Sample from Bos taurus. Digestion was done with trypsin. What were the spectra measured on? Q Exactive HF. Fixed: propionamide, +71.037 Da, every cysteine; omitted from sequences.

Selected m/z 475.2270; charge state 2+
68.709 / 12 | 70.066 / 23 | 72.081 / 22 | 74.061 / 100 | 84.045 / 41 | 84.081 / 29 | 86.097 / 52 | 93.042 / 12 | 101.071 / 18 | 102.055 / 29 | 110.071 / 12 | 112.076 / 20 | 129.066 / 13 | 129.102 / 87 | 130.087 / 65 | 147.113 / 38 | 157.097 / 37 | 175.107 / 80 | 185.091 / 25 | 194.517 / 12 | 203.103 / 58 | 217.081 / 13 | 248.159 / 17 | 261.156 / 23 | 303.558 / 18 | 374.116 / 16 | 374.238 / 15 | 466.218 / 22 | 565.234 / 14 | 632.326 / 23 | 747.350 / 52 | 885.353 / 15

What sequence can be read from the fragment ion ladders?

Neutral precursor mass: 948.439 Da, from m/z 475.2270 at charge 2+.

y-ion series, C-terminus onward, starting at 19.018 (water plus a proton):
y1 147.113: +128.095 = K
y2 261.156: +114.043 = N
y3 374.238: +113.082 = L/I
y5 632.326: +258.088 = maybe E + E
y6 747.350: +115.024 = D
Difference between MH+ and the last y ion: 202.10 = tentatively A + M, or T + T, order unknown

Sequence with mass gaps: <202.10>D<258.088>LNK. Leu and Ile weigh the same, so both are written L.

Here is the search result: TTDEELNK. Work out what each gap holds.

The gap of 202.10 is TT, calculated 202.095.
The gap of 258.088 is EE, calculated 258.085.
The peptide's calculated mass is 948.440 Da.

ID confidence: 99%
Peak annotations: 74.061 a1, 84.045 Imm-E-H2O, 84.081 Imm-K-NH3, 86.097 Imm-L/I, 102.055 Imm-E, 129.102 y1-H2O, 130.087 y1-NH3, 147.113 y1, 175.107 a2, 185.091 b2-H2O, 203.103 b2, 217.081 internal TD, 261.156 y2, 374.116 internal DEE, 374.238 y3, 466.218 precursor-H2O++, 632.326 y5, 747.350 y6